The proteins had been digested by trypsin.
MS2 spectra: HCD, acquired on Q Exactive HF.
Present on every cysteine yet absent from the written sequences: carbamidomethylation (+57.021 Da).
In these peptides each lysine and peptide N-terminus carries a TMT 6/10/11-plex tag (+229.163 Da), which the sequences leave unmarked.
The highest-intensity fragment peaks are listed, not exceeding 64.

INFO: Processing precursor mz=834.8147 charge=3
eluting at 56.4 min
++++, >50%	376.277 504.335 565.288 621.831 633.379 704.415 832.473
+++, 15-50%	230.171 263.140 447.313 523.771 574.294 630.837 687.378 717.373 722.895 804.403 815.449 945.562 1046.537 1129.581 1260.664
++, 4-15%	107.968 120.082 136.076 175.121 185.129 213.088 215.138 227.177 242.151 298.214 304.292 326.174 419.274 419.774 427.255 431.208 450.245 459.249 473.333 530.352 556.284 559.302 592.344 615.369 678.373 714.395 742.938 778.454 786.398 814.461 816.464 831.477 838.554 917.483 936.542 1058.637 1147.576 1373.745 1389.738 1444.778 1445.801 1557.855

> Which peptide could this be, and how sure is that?
QSNSASLETLLALLQAEGAK
Certainty: 0.99

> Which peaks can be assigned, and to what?
  376.277 y1 +K
  447.313 y2 +A
  504.335 y3 +G
  633.379 y4 +E
  704.415 y5 +A
  832.473 y6 +Q
  945.562 y7 +L
  1058.637 y8 +L
  559.302 b3 +QSN
  717.373 b5 +SA
  804.403 b6 +S
  917.483 b7 +L
  1046.537 b8 +E
  1147.576 b9 +T
  1260.664 b10 +L
  1373.745 b11 +L
  1444.778 b12 +A
  1557.855 b13 +L
  615.369 y4-18
  687.378 y5-17
  814.461 y6-18
  815.449 y6-17
  427.255 b2-18
  786.398 b6-18
  1129.581 b9-18
  185.129 LA internal
  215.138 TL internal
  227.177 LL internal
  242.151 LQ internal
  298.214 LLA internal
  230.171 tag ion

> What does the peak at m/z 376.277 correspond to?
At m/z 376.277 the ion is y1, which denotes the last residue (K), charge 1+.

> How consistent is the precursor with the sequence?
Taking 834.8108 as the calculated m/z, the error equals +4.6 ppm.